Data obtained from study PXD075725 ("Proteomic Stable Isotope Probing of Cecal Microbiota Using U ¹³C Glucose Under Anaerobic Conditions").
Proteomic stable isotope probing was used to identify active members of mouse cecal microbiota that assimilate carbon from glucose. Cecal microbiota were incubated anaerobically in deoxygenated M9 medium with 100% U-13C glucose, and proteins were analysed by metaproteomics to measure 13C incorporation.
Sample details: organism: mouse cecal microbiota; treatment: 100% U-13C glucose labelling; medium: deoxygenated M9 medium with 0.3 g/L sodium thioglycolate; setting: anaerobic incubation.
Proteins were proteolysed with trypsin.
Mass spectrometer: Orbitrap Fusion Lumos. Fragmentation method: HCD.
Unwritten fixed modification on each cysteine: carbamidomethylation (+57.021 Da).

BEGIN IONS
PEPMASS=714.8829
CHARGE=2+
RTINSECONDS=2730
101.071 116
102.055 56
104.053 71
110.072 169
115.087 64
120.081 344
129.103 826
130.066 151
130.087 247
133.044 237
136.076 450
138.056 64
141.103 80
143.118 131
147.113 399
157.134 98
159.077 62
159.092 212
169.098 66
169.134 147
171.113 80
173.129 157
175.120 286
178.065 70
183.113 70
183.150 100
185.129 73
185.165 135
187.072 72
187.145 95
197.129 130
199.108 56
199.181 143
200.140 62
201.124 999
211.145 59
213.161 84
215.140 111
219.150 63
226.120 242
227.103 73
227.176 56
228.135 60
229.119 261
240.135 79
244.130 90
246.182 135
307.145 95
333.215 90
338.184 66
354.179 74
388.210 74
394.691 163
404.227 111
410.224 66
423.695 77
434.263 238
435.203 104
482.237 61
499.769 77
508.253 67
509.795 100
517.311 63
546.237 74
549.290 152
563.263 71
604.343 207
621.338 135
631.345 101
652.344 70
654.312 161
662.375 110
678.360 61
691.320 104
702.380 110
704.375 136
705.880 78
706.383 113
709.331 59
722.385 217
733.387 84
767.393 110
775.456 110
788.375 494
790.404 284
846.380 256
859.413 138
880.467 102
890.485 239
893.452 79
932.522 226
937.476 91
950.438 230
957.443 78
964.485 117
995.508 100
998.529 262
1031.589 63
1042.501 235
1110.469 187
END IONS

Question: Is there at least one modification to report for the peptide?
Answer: Yes (cyclisation to pyroglutamate on the N-terminus).

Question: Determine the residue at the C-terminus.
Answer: K = lysine.

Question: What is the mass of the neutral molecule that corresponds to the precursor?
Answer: 1427.751 Da, from (m/z − 1.00728) × 2.

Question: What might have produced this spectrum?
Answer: [-17.0265]-QLADKDLIDTSVK
Certainty: 99%

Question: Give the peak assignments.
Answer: 129.103 -> y1-H2O, 147.113 -> y1, 130.087 -> y1-NH3, 890.485 -> y8, 434.263 -> y4, 654.312 -> b6, 549.290 -> y5, 246.182 -> y2, 197.129 -> a2, 101.071 -> imm Q, 706.383 -> parent-H2O²⁺ iso1, 662.375 -> y6, 775.456 -> y7, 767.393 -> b7, 509.795 -> y9²⁺, 995.508 -> b9, 333.215 -> y3, 705.880 -> parent-H2O²⁺
Likely co-fragmented peptide: DISGLTHGVGWCAPQQGACK (3+, m/z 714.67): 229.119 -> b2, 307.145 -> y2, 435.203 -> y4, 563.263 -> y5, 691.320 -> y6, 788.375 -> y7, 859.413 -> y8, 937.476 -> b10